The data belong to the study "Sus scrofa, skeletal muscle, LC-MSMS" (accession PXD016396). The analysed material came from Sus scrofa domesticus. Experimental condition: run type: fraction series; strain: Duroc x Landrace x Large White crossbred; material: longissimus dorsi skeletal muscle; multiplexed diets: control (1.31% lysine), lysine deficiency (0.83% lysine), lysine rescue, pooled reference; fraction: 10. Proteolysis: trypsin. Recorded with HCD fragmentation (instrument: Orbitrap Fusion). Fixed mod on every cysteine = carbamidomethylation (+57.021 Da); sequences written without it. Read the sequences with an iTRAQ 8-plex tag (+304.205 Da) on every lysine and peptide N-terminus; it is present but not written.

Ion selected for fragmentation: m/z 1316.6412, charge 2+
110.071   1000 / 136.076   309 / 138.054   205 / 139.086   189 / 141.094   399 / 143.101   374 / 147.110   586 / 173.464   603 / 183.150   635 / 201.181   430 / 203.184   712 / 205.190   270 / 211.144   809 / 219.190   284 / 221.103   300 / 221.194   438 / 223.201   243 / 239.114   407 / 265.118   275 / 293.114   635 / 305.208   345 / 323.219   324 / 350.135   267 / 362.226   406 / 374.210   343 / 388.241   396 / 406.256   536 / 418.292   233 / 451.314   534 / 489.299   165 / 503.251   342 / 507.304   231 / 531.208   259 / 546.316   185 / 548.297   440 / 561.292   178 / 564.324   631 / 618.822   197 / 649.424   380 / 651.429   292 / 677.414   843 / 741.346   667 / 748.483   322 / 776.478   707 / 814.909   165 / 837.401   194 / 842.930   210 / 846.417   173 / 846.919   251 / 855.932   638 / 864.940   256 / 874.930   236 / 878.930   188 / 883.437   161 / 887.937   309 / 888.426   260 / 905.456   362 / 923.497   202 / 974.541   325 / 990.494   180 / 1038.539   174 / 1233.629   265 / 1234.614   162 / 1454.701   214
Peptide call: TTGIVM[+15.9949]DSGDGVTHTVPIYEGY - 85% or none of these - 15%
Molecular formula: C108[13C]7H178N27[15N]O40S | Calculated mass: 2631.2681 Da | Share of listed intensity explained: 35% | Bond coverage: 9 of 21 | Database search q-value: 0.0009 | Termini: one end was not made by the enzyme | Stretches of unproven order: M6-D7, S8-H14, T15-V16, P17-I18, Y19-Y22
Ion assignments: {"531.208": "y4", "741.346": "y6", "406.256": "b1", "507.304": "b2", "564.324": "b3", "677.414": "b4", "776.478": "b5", "1038.539": "b7", "846.417": "b14++", "350.135": "y3-H2O", "489.299": "b2-H2O", "546.316": "b3-H2O", "974.541": "b7-CH4SO", "1233.629": "b10-CH4SO", "837.401": "b14-H2O++", "887.937": "b15-H2O++", "748.483": "a5", "503.251": "PIYE internal", "110.071": "immonium H", "136.076": "immonium Y", "846.919": "b14++ 13C"}